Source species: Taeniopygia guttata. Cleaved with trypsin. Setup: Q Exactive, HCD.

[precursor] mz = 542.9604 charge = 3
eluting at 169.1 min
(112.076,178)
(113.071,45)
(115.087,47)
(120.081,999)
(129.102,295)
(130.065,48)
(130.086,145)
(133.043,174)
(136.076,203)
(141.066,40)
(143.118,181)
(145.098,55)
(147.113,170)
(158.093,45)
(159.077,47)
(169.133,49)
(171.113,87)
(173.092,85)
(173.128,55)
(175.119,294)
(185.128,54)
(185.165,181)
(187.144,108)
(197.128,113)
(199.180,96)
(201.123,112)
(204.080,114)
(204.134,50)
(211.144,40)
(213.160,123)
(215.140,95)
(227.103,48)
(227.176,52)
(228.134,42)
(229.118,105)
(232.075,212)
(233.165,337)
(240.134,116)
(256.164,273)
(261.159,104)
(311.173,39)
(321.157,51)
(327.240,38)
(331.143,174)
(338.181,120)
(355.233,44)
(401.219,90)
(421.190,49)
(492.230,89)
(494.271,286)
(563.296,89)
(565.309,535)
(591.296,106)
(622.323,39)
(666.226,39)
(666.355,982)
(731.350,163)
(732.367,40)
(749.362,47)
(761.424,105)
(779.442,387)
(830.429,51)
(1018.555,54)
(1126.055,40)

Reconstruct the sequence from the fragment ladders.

The neutral mass of the precursor (m/z 542.9604, 3+) is 1625.859 Da.

Reading the y ions from the C-terminus, with water plus a proton (19.018) as the start:
y1 175.119: +156.101 = R
y2 338.181: +163.062 = Y
y 494.271: +156.090 = a gap that may be R, or G + V (this step gives no order)
y 565.309: +71.038 = A
y 666.355: +101.046 = T
y 779.442: +113.087 = L/I
MH+ minus the last y ion: 847.42 = unidentified residues

b ladder, read from the N-terminal end, beginning with a proton (1.007):
b2 261.159: +260.152 = a gap that may be F + L/I (this step gives no order)
b3 421.190: +160.031 = C(+57.02)
b4 492.230: +71.040 = A
b5 591.296: +99.066 = V
b7 749.362: +158.066 = a gap that may be A + S, or G + T (this step gives no order)

Joining the ladders at b 749.362 and y 779.442: 99.07 = V

What the steps support is [gap 260.152]C[+57.0215]AV[gap 158.066]VLTA[gap 156.090]YR; they leave the rest open. Leu and Ile weigh the same, so both are written L.

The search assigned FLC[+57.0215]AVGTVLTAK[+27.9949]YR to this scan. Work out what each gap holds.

FL accounts for the 260.152 gap (calc. 260.152).
GT accounts for the 158.066 gap (calc. 158.069).
K[+27.9949] accounts for the 156.090 gap (calc. 156.090).
The peptide's calculated mass is 1625.860 Da.

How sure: fairly confident, 90%
Ions assigned: F immonium at 120.08; y5 at 666.36; y4 at 565.31; y6 at 779.44; a2 at 233.17; y1 at 175.12; y3 at 494.27; C[+57.0215]A internal at 232.08; Y immonium at 136.08; VL-CO internal at 185.17; AV-CO internal at 143.12; C(cam) immonium at 133.04; C[+57.0215]AV internal at 331.14; b7-H2O at 731.35; VL internal at 213.16; y2 at 338.18; C[+57.0215]A-CO internal at 204.08; LT-H2O internal at 197.13; TV internal at 201.12; LT-CO internal at 187.14; b5 at 591.30; y6-H2O at 761.42; b2 at 261.16; LT internal at 215.14; a5 at 563.30; b4 at 492.23; AV internal at 171.11; TA internal at 173.09; TV-CO internal at 173.13; TA-CO internal at 145.10; y9-H2O at 1018.56; y2-NH3 at 321.16; b8-H2O at 830.43; b3 at 421.19; b7 at 749.36; GT internal at 159.08; y1-NH3 at 158.09; AK[+27.9949] internal at 228.13; GT-H2O internal at 141.07